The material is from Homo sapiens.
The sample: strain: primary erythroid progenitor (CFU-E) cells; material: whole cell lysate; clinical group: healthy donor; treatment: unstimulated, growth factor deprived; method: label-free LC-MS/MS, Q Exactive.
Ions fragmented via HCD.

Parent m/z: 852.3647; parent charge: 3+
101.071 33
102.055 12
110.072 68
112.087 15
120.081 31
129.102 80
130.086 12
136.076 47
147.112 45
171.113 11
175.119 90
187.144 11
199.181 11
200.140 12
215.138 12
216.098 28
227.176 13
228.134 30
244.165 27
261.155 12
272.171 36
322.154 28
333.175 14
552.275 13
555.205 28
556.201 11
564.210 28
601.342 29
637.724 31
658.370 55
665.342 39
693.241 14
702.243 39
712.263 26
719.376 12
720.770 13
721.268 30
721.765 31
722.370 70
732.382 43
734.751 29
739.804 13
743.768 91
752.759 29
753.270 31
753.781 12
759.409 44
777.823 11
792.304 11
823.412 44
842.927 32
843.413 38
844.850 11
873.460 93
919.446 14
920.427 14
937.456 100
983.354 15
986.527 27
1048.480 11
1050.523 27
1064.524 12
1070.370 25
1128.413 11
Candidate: QHC[+57.0215]HYC[+57.0215]GGSGMETINTGPFVM[+15.9949]R
Confidence: 90%
PTMs: carbamidomethylation on C3, carbamidomethylation on C6 and oxidation on M21
Theoretical neutral mass: 2554.0610 Da
Source protein: DnaJ homolog subfamily A member 3, mitochondrial (DNAJA3, Q96EY1)
Protein's organism: Homo sapiens
Residues the ladder does not order: Q1-T13, P18-V20
Peak identities: a1 at 101.071; immonium E at 102.055; immonium H at 110.072; immonium R-NH3 at 112.087; immonium F at 120.081; immonium Y at 136.076; y1 at 175.119; y2 at 322.154; y5++ at 333.175; y5-CH4SO at 601.342; y6-CH4SO at 658.370; y5 at 665.342; y6 at 722.370; b13++ at 753.270; y7-CH4SO at 759.409; y7 at 823.412; y8-CH4SO at 873.460; y8-H2O at 919.446; y8-NH3 at 920.427; y8 at 937.456